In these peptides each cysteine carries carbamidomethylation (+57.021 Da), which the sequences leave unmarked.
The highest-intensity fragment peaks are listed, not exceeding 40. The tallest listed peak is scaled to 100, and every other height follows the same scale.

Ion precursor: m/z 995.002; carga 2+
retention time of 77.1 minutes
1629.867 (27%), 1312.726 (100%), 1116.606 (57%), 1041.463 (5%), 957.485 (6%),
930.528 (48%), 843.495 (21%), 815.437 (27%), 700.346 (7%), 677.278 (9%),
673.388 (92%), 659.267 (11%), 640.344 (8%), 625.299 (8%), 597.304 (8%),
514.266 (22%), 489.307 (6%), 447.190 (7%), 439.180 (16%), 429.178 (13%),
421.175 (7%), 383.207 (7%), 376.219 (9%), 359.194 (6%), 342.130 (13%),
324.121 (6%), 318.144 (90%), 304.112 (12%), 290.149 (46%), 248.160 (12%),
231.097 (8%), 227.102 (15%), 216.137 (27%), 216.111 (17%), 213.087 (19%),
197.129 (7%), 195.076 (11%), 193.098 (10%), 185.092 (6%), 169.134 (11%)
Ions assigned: no ion series assigned
Likeliest peptide: no peptide assigned
Measured neutral mass: 1987.989 Da

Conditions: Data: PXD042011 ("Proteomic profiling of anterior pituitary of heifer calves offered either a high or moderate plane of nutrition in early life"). Source species: Bos taurus. Sample conditions: material: anterior pituitary; treatment: high plane of nutrition; time: 21 weeks of age. Protein digestion was performed with trypsin. For these measurements the instrument was Q Exactive HF and fragmentation was done by HCD.